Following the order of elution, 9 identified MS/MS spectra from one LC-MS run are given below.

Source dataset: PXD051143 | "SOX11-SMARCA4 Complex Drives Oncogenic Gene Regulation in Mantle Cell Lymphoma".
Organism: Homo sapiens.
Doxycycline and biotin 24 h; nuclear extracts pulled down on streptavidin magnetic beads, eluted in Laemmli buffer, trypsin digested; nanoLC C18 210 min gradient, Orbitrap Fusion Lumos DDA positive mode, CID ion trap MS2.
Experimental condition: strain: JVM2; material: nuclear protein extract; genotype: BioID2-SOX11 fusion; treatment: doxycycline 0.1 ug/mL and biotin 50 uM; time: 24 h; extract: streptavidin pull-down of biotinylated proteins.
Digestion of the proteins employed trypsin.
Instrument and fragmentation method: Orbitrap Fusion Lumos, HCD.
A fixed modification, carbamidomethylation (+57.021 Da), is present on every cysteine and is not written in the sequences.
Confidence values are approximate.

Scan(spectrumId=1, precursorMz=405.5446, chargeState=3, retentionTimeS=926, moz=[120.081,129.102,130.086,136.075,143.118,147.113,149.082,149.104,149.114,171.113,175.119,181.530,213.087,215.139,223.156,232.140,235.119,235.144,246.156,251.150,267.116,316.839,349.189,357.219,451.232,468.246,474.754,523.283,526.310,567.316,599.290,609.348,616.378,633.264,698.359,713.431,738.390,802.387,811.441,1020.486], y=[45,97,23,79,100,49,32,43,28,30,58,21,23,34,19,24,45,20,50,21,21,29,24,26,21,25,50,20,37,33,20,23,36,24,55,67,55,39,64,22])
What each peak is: 175.119 is y1 +R | 526.310 is y4 +HLT | 802.387 is y6 +EM[Oxidation] | 451.232 is y7²⁺ +V | 609.348 is y5-CH4SO | 738.390 is y6-CH4SO | 215.139 is a2
Leading candidate: IEAVEM[Oxidation]HLTR
Probability correct: 0.90
Share of listed intensity explained: 17%
Bonds covered: 4 of 9
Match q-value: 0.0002
Species: Homo sapiens
Order taken from the database: I1-A3, E5-M6, H7-T9

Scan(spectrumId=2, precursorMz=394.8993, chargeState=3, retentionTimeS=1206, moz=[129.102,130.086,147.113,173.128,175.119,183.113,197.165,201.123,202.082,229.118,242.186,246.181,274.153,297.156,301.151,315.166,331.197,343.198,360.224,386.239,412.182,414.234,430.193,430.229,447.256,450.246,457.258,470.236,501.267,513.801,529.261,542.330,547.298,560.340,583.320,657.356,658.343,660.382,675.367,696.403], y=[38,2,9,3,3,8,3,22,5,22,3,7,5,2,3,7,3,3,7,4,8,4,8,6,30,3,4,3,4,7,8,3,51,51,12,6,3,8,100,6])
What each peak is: 147.113 is y1 +K | 331.197 is y3 +PS | 457.258 is y8²⁺ | 513.801 is y9²⁺ +I | 130.086 is y1-NH3 | 129.102 is a2 | 242.186 is a3
Leading candidate: GVITRPDLPSK
Probability correct: 0.90
Share of listed intensity explained: 13%
Bonds covered: 4 of 10
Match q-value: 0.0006
Species: Homo sapiens
Order taken from the database: G1-V2, T4-L8, P9-S10

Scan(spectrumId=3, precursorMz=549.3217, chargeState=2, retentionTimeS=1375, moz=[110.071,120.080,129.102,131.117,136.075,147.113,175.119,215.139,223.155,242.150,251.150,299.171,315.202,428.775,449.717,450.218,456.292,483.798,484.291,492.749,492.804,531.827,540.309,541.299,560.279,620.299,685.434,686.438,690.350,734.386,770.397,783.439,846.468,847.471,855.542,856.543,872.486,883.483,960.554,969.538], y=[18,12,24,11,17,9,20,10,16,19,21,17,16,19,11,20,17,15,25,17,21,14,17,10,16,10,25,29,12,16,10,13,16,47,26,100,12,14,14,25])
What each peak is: 147.113 is y1 +K | 315.202 is y3 +PA | 541.299 is y5 +PE | 872.486 is y8 +ALF | 969.538 is y9 +P | 783.439 is b7 | 129.102 is y1-H2O | 540.309 is prec-H2O²⁺ | 120.080 is imm(F)
Leading candidate: KPALFPEPAK
Probability correct: 0.90
Share of listed intensity explained: 18%
Bonds covered: 5 of 9
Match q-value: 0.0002
Species: Homo sapiens
Order taken from the database: A3-F5, P6-E7, P8-A9

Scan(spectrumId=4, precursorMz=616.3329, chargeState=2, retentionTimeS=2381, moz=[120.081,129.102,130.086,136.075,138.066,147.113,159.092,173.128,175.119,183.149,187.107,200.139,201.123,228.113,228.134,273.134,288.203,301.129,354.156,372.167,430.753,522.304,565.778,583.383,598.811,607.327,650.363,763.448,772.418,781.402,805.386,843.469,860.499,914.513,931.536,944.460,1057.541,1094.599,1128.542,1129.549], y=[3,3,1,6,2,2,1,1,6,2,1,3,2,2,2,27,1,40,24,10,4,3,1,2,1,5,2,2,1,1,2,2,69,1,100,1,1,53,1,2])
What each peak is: 175.119 is y1 +R | 288.203 is y2 +L | 522.304 is y4 +AY | 650.363 is y5 +Q | 763.448 is y6 +L | 860.499 is y7 +P | 430.753 is y7²⁺ | 931.536 is y8 +A | 1094.599 is y9 +Y | 301.129 is b2 +HY | 372.167 is b3 +A | 781.402 is b7 | 944.460 is b8 +Y | 1057.541 is b9 +L | 843.469 is y7-NH3 | 914.513 is y8-NH3 | 354.156 is b3-H2O | 273.134 is a2 | 607.327 is prec-H2O²⁺ | 136.075 is imm(Y)
Leading candidate: HYAPLQAYLR
Probability correct: 0.99
Share of listed intensity explained: 91%
Bonds covered: 9 of 9
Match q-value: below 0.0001
Species: Homo sapiens
Order taken from the database: none

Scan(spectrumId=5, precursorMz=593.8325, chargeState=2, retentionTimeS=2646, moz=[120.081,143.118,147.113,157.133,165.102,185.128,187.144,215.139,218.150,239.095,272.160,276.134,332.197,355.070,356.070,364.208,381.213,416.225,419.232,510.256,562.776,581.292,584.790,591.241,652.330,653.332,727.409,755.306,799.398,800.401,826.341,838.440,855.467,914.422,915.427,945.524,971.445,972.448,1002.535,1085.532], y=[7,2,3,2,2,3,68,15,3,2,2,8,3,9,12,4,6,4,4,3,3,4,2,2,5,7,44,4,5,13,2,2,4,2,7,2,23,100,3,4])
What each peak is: 416.225 is y4 | 727.409 is y7 +PLT | 364.208 is y7²⁺ | 855.467 is y8 +Q | 1002.535 is y9 +F | 185.128 is b2 +AL | 332.197 is b3 +F | 838.440 is y8-NH3 | 419.232 is y8-H2O²⁺ | 157.133 is a2 | 120.081 is imm(F)
Leading candidate: ALFQPLTPGSR
Probability correct: 0.90
Share of listed intensity explained: 20%
Bonds covered: 4 of 10
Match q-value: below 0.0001
Species: Homo sapiens
Order taken from the database: A1-L2, P5-T7, P8-R11

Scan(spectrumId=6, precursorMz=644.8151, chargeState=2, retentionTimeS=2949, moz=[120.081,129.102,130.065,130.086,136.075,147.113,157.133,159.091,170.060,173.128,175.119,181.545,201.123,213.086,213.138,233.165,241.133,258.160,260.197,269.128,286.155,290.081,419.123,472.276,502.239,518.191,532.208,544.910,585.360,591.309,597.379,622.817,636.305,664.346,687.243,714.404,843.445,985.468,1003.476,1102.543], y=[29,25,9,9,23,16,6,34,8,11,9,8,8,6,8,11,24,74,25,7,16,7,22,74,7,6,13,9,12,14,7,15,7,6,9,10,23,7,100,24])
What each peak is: 147.113 is y1 +K | 260.197 is y2 +L | 472.276 is y4 +PD | 585.360 is y5 +I | 714.404 is y6 +E | 843.445 is y7 +E | 1003.476 is y8 +C | 502.239 is y8²⁺ | 1102.543 is y9 +V | 286.155 is b2 +WV | 129.102 is y1-H2O | 130.086 is y1-NH3 | 985.468 is y8-H2O | 258.160 is a2 | 636.305 is prec-NH3²⁺ | 213.086 is int. PD | 290.081 is int. CE | 419.123 is int. CEE | 518.191 is int. VCEE | 532.208 is int. CEEI | 159.091 is imm(W)
Leading candidate: WVCEEIPDLK
Probability correct: 0.99
Share of listed intensity explained: 70%
Bonds covered: 8 of 9
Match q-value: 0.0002
Species: Homo sapiens
Order taken from the database: P7-D8

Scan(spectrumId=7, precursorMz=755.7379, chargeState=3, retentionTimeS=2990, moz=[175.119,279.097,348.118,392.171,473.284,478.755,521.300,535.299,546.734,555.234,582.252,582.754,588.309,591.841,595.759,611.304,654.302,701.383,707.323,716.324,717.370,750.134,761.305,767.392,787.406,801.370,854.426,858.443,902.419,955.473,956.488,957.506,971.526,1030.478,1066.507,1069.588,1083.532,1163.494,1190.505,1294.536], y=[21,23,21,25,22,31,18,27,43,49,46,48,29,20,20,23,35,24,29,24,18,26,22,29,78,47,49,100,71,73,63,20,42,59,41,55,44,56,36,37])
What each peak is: 611.304 is y5 | 767.392 is y7 +GV | 854.426 is y8 +S | 955.473 is y9 +T | 1083.532 is y10 +Q | 701.383 is b6 | 478.755 is b9²⁺ +PSA | 1069.588 is b10 +I | 535.299 is b10²⁺ | 591.841 is b11²⁺ +L | 1066.507 is y10-NH3
Leading candidate: KKESDLPSAILQTSGVSEFTK
Probability correct: 0.90
Share of listed intensity explained: 27%
Bonds covered: 8 of 20
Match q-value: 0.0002
Species: Homo sapiens
Order taken from the database: K1-L6, P7-A9, G15-V16, S17-K21
Likely interfering peptide: ADRDESSPYAAMLAAQDVAQR [z=3] - 175.119 is y1 | 473.284 is y4 | 588.309 is y5 | 761.305 is b7 | 787.406 is y7 | 858.443 is y8 | 971.526 is y9 | 1163.494 is b11 | 1294.536 is b12

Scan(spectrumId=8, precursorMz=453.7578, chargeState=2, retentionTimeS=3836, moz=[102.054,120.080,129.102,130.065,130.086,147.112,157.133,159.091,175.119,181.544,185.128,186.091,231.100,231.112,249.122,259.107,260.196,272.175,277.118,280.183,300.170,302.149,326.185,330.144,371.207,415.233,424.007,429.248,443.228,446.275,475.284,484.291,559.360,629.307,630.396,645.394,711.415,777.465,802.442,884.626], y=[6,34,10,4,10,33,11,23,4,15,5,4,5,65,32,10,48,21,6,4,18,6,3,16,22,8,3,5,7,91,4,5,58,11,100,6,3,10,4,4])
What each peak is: 147.112 is y1 +K | 260.196 is y2 +L | 446.275 is y3 +W | 559.360 is y4 +L | 280.183 is y4²⁺ | 630.396 is y5 +A | 777.465 is y6 +F | 277.118 is b2 +EF | 129.102 is y1-H2O | 130.086 is y1-NH3 | 429.248 is y3-NH3 | 259.107 is b2-H2O | 330.144 is b3-H2O | 443.228 is b4-H2O | 629.307 is b5-H2O | 102.054 is a1 | 249.122 is a2 | 157.133 is int. AL-CO | 185.128 is int. AL | 272.175 is int. LW-CO | 300.170 is int. LW | 371.207 is int. ALW | 484.291 is int. ALWL | 120.080 is imm(F) | 159.091 is imm(W)
Leading candidate: EFALWLK
Probability correct: 0.99
Share of listed intensity explained: 81%
Bonds covered: 6 of 6
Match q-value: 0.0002
Species: Homo sapiens
Order taken from the database: none

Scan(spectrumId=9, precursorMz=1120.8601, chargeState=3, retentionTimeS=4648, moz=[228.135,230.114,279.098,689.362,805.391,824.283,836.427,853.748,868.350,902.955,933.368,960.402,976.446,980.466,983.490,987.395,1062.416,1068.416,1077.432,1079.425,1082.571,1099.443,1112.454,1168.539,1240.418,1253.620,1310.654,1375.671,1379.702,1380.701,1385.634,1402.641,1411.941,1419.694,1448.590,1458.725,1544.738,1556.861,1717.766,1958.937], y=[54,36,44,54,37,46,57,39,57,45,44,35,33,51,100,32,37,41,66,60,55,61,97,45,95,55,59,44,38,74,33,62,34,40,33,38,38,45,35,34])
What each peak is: 689.362 is y7 | 836.427 is y8 +F | 983.490 is y9 +F | 1082.571 is y10 +V | 1253.620 is y12 +GN | 1310.654 is y13 +G | 1544.738 is y15 +SF | 1958.937 is y19 | 1079.425 is b10 | 1402.641 is b13 +PLL | 933.368 is b9-NH3 | 1062.416 is b10-NH3 | 1385.634 is b13-NH3
Leading candidate: QFQGTDSGEEPLLPTSESFGGNVFFSAQNAAK
Probability correct: 0.90
Share of listed intensity explained: 35%
Bonds covered: 9 of 31
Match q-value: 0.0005
Species: Homo sapiens
Order taken from the database: Q1-E10, P11-L13, P14-E17, S18-F19, G21-N22, S26-K32